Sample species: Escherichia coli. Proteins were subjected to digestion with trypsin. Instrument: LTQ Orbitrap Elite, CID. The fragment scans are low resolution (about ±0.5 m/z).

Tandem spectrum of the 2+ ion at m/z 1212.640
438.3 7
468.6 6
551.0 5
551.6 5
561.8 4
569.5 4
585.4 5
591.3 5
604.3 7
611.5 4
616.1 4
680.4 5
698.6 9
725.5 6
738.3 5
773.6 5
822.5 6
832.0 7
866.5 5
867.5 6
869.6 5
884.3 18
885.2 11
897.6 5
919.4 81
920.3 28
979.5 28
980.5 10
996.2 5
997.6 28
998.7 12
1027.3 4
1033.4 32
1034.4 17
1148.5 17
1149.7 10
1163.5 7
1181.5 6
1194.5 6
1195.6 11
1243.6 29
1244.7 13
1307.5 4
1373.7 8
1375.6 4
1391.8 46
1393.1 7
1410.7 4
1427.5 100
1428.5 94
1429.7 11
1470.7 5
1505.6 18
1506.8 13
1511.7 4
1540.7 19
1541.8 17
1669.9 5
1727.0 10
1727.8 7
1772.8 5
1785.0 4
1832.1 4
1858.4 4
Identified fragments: 725.5 [y6]; 822.5 [y7 +P]; 919.4 [y8 +P]; 1033.4 [y9 +N]; 1243.6 [y11 +PI]; 1427.5 [y13 +PS]; 1540.7 [y14 +L]; 1669.9 [y15 +E]; 1727.0 [y16 +G]; 569.5 [b5]; 698.6 [b6 +E]; 884.3 [b8 +GE]; 997.6 [b9 +L]; 1181.5 [b11 +PS]; 1391.8 [b13 +PI]; 1505.6 [b14 +N]; 1410.7 [y13-NH3]; 438.3 [b4-H2O]; 680.4 [b6-H2O]; 738.3 [b7-NH3]; 866.5 [b8-H2O]; 867.5 [b8-NH3]; 979.5 [b9-H2O]; 1163.5 [b11-H2O]; 1373.7 [b13-H2O]; 885.2 [b8 13C]; 920.3 [y8 13C]; 998.7 [b9 13C]; 1034.4 [y9 13C]; 1244.7 [y11 13C]; 1428.5 [y13 13C]; 1506.8 [b14 13C]; 1541.8 [y14 13C]
Peptide: TIQLLEGELPSPINPPSGC[+57.0215]VFR 90%
Mods: carbamidomethylation on C19
Formula: C108H174N28O33S
Calculated mass: 2423.2519 Da
Matched intensity: 79%
Bond coverage: 10 of 21
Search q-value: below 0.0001
Species: Escherichia coli
Order not shown by the fragments: T1-L5, P10-S11, P12-I13, S17-R22